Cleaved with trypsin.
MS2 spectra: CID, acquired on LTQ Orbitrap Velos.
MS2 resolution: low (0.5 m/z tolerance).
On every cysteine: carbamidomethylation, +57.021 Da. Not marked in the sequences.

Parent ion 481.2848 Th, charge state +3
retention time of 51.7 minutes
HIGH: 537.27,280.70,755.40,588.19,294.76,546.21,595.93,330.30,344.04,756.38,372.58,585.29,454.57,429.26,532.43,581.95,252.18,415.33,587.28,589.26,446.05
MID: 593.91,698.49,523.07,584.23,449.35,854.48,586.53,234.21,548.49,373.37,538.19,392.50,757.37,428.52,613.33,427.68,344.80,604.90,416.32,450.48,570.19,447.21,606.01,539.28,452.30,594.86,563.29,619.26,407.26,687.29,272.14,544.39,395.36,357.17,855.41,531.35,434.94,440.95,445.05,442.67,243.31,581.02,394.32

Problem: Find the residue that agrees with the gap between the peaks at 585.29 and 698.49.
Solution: The spacing of 113.20 matches leucine or isoleucine (L/I), whose residue mass is 113.08.

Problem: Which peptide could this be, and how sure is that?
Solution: LR(+10.01)NGHVGISFVPK(+8.01)
ID confidence: near certain

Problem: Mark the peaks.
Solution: 252.18 -> y(2); 294.76 -> b(5)^2; 344.04 -> b(6)^2; 372.58 -> b(7)^2; 394.32 -> b(3); 427.68 -> y(8)^2; 429.26 -> b(8)^2; 537.27 -> b(10)-H2O^2; 546.21 -> b(10)^2; 581.95 -> y(11)^2; 585.29 -> y(5); 588.19 -> b(5); 589.26 -> b(5) M+1; 595.93 -> b(11)^2; 687.29 -> b(6); 698.49 -> y(6); 755.40 -> y(7); 756.38 -> y(7) M+1; 854.48 -> y(8); 855.41 -> y(8) M+1

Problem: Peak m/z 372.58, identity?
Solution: The identity of the m/z 372.58 peak is b(7)^2: the first 7 residues (LRNGHVG), charge 2+.